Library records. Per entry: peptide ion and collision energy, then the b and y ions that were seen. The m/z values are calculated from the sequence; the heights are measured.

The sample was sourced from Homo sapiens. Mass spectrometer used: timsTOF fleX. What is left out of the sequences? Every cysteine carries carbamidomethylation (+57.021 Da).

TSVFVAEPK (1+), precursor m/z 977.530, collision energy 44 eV
244.166; 73 = y_2
288.155; 53 = b_3
435.224; 78 = b_4
444.245; 100 = y_4
534.292; 44 = b_5
543.314; 50 = y_5
605.329; 75 = b_6
690.382; 35 = y_6
734.372; 64 = b_7
789.451; 36 = y_7
831.425; 51 = b_8
876.483; 48 = y_8

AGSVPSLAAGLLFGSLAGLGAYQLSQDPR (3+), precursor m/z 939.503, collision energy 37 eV
602.289; 100 = y_5
683.372; 57 = b_8
1006.495; 65 = y_8
1247.638; 92 = y_11
1251.671; 58 = y_25++
1304.659; 60 = y_12

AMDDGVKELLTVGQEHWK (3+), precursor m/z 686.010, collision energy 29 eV
333.192; 71 = y_2
364.180; 74 = y_5++
392.690; 61 = y_6++
433.139; 48 = b_4
470.251; 49 = y_3
492.749; 55 = y_8++
549.291; 80 = y_9++
587.295; 40 = b_11++
589.229; 41 = b_6
599.294; 18 = y_4
717.324; 38 = b_7
727.352; 32 = y_5
734.401; 37 = y_12++
784.374; 83 = y_6
812.446; 71 = y_14++
846.366; 47 = b_8
862.420; 55 = b_16++
869.960; 100 = y_15++
883.442; 37 = y_7
927.473; 98 = y_16++
955.459; 57 = b_17++
959.450; 10 = b_9
984.490; 33 = y_8
992.993; 46 = y_17++
1072.534; 29 = b_10
1097.574; 47 = y_9
1173.582; 41 = b_11
1210.658; 31 = y_10

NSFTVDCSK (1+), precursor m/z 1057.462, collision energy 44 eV
394.175; 57 = y_3
450.198; 100 = b_4
509.202; 66 = y_4
608.271; 96 = y_5
664.294; 69 = b_6
709.319; 57 = y_6
824.324; 44 = b_7

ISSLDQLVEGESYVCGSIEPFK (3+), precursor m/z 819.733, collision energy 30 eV
391.234; 54 = y_3
469.226; 73 = y_8++
516.266; 65 = b_5
518.760; 43 = y_9++
520.277; 77 = y_4
600.292; 48 = y_10++
633.361; 15 = y_5
643.808; 59 = y_11++
644.325; 40 = b_6
708.329; 64 = y_12++
720.393; 79 = y_6
736.840; 29 = y_13++
757.409; 71 = b_7
777.414; 100 = y_7
801.361; 60 = y_14++
850.895; 43 = y_15++
856.477; 63 = b_8
907.438; 31 = y_16++
937.445; 46 = y_8
985.520; 38 = b_9
1036.513; 16 = y_9
1042.542; 33 = b_10
1171.584; 42 = b_11
1172.554; 58 = y_21++
1199.577; 34 = y_10
1258.616; 46 = b_12
1286.609; 15 = y_11
1520.748; 31 = b_14

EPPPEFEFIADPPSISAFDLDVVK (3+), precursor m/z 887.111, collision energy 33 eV
645.851; 100 = y_12++
694.377; 91 = y_13++
835.456; 10 = y_7
906.493; 35 = y_8
993.525; 62 = y_9
1086.514; 54 = b_9
1157.551; 52 = b_10
1272.578; 40 = b_11
1290.694; 52 = y_12

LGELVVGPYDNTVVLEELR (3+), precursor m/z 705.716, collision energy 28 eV
300.155; 18 = b_3
413.239; 100 = b_4
512.308; 32 = b_5
546.288; 41 = y_4
611.376; 35 = b_6
659.372; 43 = y_5
668.398; 25 = b_7
724.375; 78 = y_12++
752.886; 35 = y_13++
758.441; 35 = y_6
802.420; 58 = y_14++
857.509; 40 = y_7
928.514; 44 = b_9
1258.631; 24 = b_12
1357.700; 13 = b_13

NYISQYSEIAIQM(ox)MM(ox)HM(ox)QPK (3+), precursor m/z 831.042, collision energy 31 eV
278.114; 47 = b_2
391.198; 37 = b_3
478.230; 21 = b_4
519.260; 18 = y_4
605.248; 54 = y_9++
606.288; 31 = b_5
697.308; 73 = y_11++
753.850; 38 = y_12++
769.352; 17 = b_6
818.372; 60 = y_13++
861.888; 53 = y_14++
934.394; 51 = y_7
943.419; 100 = y_15++
1007.449; 47 = y_16++
1050.965; 46 = y_17++
1081.430; 31 = y_8
1098.510; 30 = b_9
1107.507; 57 = y_18++
1209.488; 25 = y_9

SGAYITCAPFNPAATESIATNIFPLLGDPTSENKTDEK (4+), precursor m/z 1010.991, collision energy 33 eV
379.161; 55 = b_4
492.245; 22 = b_5
593.293; 38 = b_6
660.799; 75 = y_12++
824.361; 21 = b_8
895.944; 41 = y_16++
952.486; 21 = y_17++
1009.508; 50 = y_18++
1060.031; 75 = y_19++
1095.550; 64 = y_20++
1182.525; 8 = b_11
1195.608; 51 = y_22++
1260.129; 65 = y_23++
1310.653; 100 = y_24++
1609.299; 25 = y_30++

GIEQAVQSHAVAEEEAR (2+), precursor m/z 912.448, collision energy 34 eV
300.155; 100 = b_3
598.320; 33 = b_6
704.321; 68 = y_6
803.389; 86 = y_7
813.410; 12 = b_8
950.469; 57 = b_9
1021.506; 34 = b_10
1325.644; 54 = y_12

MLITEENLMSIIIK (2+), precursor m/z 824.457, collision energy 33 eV
245.132; 62 = b_2
260.197; 52 = y_2
358.216; 83 = b_3
373.281; 75 = y_3
704.438; 100 = y_6
717.349; 34 = b_6
817.522; 62 = y_7
931.565; 52 = y_8
944.476; 62 = b_8
1060.607; 16 = y_9
1189.650; 25 = y_10
1290.697; 67 = y_11

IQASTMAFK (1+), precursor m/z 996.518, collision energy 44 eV
294.181; 60 = y_2
313.187; 65 = b_3
365.218; 42 = y_3
400.219; 53 = b_4
496.259; 100 = y_4
501.267; 61 = b_5
597.307; 39 = y_5
632.307; 21 = b_6
684.339; 47 = y_6
703.344; 44 = b_7
755.376; 48 = y_7
850.413; 64 = b_8
883.434; 46 = y_8

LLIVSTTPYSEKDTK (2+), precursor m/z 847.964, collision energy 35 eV
340.259; 83 = b_3
439.328; 65 = b_4
491.282; 48 = y_4
526.360; 100 = b_5
707.357; 79 = y_6
728.455; 56 = b_7
967.473; 38 = y_8
1068.521; 39 = y_9
1169.568; 17 = y_10
1256.600; 39 = y_11
1332.741; 95 = b_12
1355.669; 18 = y_12